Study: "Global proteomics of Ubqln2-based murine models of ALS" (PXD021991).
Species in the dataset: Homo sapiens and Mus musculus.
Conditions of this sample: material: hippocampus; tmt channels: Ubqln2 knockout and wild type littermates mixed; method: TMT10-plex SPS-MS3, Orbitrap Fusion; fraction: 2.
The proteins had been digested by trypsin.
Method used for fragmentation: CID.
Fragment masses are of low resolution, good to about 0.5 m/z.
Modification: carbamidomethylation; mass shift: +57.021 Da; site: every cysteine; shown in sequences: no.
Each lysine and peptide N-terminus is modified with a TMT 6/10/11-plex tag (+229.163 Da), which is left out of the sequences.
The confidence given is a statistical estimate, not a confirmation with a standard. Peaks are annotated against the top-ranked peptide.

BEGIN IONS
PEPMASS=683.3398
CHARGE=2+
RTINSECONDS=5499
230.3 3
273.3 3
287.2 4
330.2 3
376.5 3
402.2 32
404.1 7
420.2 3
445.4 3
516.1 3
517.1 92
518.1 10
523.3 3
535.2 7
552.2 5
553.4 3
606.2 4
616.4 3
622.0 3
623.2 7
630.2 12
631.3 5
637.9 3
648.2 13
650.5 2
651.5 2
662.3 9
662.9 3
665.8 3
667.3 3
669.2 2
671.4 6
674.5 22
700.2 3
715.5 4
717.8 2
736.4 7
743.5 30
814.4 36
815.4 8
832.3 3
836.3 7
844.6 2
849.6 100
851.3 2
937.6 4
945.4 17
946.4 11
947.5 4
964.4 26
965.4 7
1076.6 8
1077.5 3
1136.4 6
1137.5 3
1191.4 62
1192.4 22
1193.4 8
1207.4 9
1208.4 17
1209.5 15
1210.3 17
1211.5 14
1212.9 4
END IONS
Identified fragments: 287.2 = b1 | 402.2 = b2 | 404.1 = y3-NH3 | 517.1 = b3 | 518.1 = b3 iso1 | 535.2 = y4-NH3 | 552.2 = y4 | 606.2 = y5-NH3 | 623.2 = y5 | 630.2 = b4 | 631.3 = b4 iso1 | 674.5 = precursor-H2O^2 | 736.4 = y6 | 743.5 = b5 | 814.4 = b6 | 815.4 = b6 iso1 | 832.3 = y7-NH3 | 849.6 = y7 | 945.4 = b7 | 946.4 = b7 iso1 | 964.4 = y8 | 965.4 = y8 iso1 | 1076.6 = b8 | 1077.5 = b8 iso1 | 1191.4 = b9 | 1192.4 = b9 iso1
Possible peptides:
1. GDDLLAMMDR, probability 99%
Bonds covered: 9 of 9
Protein match: Protein OSCP1 (Oscp1, Q8BHW2)
Residues: 369-378
Stretches of unproven order: none